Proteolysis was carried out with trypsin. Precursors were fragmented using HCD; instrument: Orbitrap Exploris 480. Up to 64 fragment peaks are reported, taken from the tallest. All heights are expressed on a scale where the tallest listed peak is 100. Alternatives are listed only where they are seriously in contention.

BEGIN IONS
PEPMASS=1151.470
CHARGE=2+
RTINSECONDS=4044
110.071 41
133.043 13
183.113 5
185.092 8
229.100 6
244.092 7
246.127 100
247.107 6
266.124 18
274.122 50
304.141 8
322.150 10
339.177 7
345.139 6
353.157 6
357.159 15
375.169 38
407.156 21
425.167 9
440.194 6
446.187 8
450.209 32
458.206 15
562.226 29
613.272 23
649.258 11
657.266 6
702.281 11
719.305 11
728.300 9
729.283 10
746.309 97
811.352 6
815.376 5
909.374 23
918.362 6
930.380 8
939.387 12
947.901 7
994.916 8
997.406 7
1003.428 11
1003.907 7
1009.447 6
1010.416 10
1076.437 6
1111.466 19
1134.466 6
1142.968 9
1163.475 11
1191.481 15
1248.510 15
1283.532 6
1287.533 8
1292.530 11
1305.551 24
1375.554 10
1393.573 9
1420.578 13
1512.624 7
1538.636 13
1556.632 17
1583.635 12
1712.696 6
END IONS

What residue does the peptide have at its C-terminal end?
The residue is aspartate (D).

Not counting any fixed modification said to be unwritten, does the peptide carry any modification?
Yes. To be listed: carbamidomethylation on C1.

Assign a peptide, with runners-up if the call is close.
1. C(+57.02)LTTNEYDGHTTYPSHQYD - very high

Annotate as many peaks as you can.
H immonium (110.071) | a1 (133.043) | internal-PS (185.092) | internal-NE (244.092) | a2 (246.127) | internal-HQ (266.124) | b2 (274.122) | internal-PSH-18 (304.141) | internal-PSH (322.150) | internal-TNE (345.139) | internal-SHQ (353.157) | b3-18 (357.159) | b3 (375.169) | y3-18 (407.156) | y3 (425.167) | internal-TTNE (446.187) | internal-PSHQ (450.209) | b4-18 (458.206) | y4 (562.226) | internal-PSHQY (613.272) | y5 (649.258) | b6-17 (702.281) | b6 (719.305) | y6-18 (728.300) | y6-17 (729.283) | y6 (746.309) | y7 (909.374) | b16-18^2 (930.380) | b16^2 (939.387) | b17-17^2 (994.916) | b8 (997.406) | b17^2 (1003.428) | y8 (1010.416) | b18-17^2 (1076.437) | y9 (1111.466) | precursor-17^2 (1142.968) | a10 (1163.475) | b10 (1191.481) | y10 (1248.510) | y11-18 (1287.533) | b11 (1292.530) | y11 (1305.551) | b12-18 (1375.554) | b12 (1393.573) | y12 (1420.578) | b13-18 (1538.636) | b13 (1556.632) | y13 (1583.635) | y14 (1712.696)

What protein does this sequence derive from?
Flavin reductase (NADPH) (Blvrb, Q923D2), residues 188 to 206.

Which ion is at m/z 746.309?
m/z: 746.309 | Ion: y6 | Description: the last 6 residues (PSHQYD), charge 1+